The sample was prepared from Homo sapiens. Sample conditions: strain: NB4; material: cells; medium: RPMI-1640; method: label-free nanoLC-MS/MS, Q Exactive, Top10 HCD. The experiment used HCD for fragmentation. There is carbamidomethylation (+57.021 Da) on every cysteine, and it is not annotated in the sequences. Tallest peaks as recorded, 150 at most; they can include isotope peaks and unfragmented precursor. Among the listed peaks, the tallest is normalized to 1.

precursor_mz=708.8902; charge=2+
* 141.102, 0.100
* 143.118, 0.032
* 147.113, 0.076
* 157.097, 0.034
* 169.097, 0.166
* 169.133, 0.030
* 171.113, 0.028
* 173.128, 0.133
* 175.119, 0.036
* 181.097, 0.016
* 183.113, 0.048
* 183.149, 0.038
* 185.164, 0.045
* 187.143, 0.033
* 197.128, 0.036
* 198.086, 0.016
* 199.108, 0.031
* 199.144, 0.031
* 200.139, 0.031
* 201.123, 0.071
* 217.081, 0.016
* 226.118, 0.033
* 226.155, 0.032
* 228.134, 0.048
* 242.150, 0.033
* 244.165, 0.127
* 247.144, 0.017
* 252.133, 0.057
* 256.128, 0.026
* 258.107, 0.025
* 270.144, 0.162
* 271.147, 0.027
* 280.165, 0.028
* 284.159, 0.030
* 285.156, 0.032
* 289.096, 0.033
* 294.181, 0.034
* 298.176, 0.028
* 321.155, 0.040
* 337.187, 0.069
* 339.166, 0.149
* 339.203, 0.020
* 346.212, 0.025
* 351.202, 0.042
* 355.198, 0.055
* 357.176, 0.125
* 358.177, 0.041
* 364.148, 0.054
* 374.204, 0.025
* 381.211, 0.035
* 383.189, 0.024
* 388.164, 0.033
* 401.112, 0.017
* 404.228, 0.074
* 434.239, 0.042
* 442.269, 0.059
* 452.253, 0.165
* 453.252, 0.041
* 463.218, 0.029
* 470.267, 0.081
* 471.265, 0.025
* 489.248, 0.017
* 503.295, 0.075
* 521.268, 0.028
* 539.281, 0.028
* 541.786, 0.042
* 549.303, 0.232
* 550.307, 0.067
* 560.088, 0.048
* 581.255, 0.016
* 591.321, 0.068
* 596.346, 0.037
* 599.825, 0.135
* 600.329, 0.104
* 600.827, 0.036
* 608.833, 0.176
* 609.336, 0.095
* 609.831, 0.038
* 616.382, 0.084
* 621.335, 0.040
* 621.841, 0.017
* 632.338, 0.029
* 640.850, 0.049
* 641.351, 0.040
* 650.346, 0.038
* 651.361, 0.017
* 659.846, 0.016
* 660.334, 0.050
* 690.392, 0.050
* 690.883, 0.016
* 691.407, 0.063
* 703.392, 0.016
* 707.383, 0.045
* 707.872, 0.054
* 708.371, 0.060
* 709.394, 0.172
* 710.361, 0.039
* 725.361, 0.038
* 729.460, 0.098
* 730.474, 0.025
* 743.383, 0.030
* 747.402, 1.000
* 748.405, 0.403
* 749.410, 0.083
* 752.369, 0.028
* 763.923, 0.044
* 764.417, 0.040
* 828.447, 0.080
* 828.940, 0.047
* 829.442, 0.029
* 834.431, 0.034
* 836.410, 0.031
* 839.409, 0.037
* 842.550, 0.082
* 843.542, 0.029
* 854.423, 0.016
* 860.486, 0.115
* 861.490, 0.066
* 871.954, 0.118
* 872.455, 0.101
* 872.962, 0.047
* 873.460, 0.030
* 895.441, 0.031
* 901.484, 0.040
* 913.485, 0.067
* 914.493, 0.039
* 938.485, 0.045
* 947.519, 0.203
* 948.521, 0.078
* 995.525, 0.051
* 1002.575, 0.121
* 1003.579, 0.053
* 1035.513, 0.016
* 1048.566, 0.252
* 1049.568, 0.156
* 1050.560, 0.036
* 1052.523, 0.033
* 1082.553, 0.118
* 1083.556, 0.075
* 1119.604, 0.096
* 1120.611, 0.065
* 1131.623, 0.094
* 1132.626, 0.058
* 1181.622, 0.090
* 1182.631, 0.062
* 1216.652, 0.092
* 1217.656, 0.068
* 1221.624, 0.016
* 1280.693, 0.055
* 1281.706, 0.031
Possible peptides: {"SLPATSIPTPASFK": "99%"}
Molecular formula: C65H105N15O20 | Theoretical neutral mass: 1415.7660 Da | Intensity explained: 52% | Bonds covered: 12 of 13 | From protein: E3 SUMO-protein ligase RanBP2 (RANBP2, P49792) | Residues: 1509-1522 | Protein's organism: Homo sapiens | Order not shown by the fragments: S1-L2
Assigned peaks:
int(PA-CO) 141.102
y1+ 147.113
int(PA) 169.097
int(PT-CO) 171.113
a2+ 173.128
int(PT-H2O) 181.097
b2-H2O+ 183.113
int(PT) 199.108
b2+ 201.123
int(PAT-H2O) 252.133
int(PAS) 256.128
int(PAT) 270.144
int(PAT) isotope 271.147
b3-H2O+ 280.165
y2+ 294.181
b3+ 298.176
b4-H2O+ 351.202
int(PATS) 357.176
int(PATS) isotope 358.177
y7++ 374.204
y3+ 381.211
y4-H2O+ 434.239
y4+ 452.253
y4+ isotope 453.252
b6-H2O+ 539.281
y5+ 549.303
y5+ isotope 550.307
y12-H2O++ 599.825
y12-H2O++ isotope 600.329
y12-H2O++ 2nd isotope 600.827
y12++ 608.833
y12++ isotope 609.336
y6-H2O+ 632.338
y6+ 650.346
y7+ 747.402
y7+ isotope 748.405
y7+ 2nd isotope 749.410
y8+ 860.486
y8+ isotope 861.490
y9+ 947.519
y9+ isotope 948.521
y10+ 1048.566
y10+ isotope 1049.568
y11+ 1119.604
y11+ isotope 1120.611
y12+ 1216.652
y12+ isotope 1217.656